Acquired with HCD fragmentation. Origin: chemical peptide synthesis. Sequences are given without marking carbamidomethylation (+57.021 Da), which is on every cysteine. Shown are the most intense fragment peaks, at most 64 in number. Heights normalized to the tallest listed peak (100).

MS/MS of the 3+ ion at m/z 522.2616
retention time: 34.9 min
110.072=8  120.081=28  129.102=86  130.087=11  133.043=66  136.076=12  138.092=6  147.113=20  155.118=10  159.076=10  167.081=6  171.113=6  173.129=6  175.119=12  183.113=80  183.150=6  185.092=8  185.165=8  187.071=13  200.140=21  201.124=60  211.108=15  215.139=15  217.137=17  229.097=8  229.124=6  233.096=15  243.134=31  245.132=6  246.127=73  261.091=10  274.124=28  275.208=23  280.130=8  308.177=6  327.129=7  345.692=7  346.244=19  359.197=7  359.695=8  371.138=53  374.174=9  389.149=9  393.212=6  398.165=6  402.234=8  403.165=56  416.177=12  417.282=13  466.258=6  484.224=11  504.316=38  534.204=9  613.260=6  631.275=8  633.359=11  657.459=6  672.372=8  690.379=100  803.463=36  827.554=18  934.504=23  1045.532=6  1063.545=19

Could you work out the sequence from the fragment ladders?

Precursor: m/z 522.2616; charge: 3+; neutral mass: 1563.763 Da.

y fragments, read from the C-terminus, starting with one water and one proton (19.018):
y1 147.113: +128.095 = K
y2 275.208: +128.095 = K
y3 346.244: +71.036 = A
y4 417.282: +71.038 = A
y5 504.316: +87.034 = S
y6 633.359: +129.043 = E
y7 690.379: +57.020 = G
y8 803.463: +113.084 = L/I
y9 934.504: +131.041 = M
y10 1063.545: +129.041 = E
Remainder from the last y ion to MH+: 501.23 = an unassigned stretch

The b ladder begins at 1.007 (a proton) and is read from the N-terminus:
b 389.149: +388.142 = an unassigned stretch
b 631.275: +242.126 = possibly E + L/I, or K + N

The complement of y 1063.545 lies 113.08 from b 389.149: L/I

Result: [388.142]LEMLGESAAKK, incomplete where a mass is shown. Any L could be I.

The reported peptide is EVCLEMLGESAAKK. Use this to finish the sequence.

EVC[+57.0215] accounts for the 388.142 gap (calc. 388.142).
The peptide's calculated mass is 1563.764 Da.

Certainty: 99%
Ion assignments:
y_7: 690.379
y_1-H2O: 129.102
CL-CO internal: 246.127
immonium C(cam): 133.043
a_2: 201.124
CLE internal: 403.165
b_3-H2O: 371.138
y_5: 504.316
y_8: 803.463
LE internal: 243.134
CL internal: 274.124
y_2: 275.208
y_9: 934.504
AK internal: 200.140
y_1: 147.113
y_10: 1063.545
y_3: 346.244
ML-CO internal: 217.137
LE-CO internal: 215.139
EM-CO internal: 233.096
b_2-H2O: 211.108
GE internal: 187.071
y_4: 417.282
y_6: 633.359
y_1-NH3: 130.087
b_4-H2O: 484.224
SA internal: 159.076
EM internal: 261.091
LEM internal: 374.174
CLEM internal: 534.204
b_3: 389.149
b_5: 631.275
y_8(2+): 402.234
y_7-H2O: 672.372
y_7(2+): 345.692
b_5-H2O: 613.260
y_6-H2O(2+): 308.177
LG internal: 171.113
ML internal: 245.132
y_10-H2O: 1045.532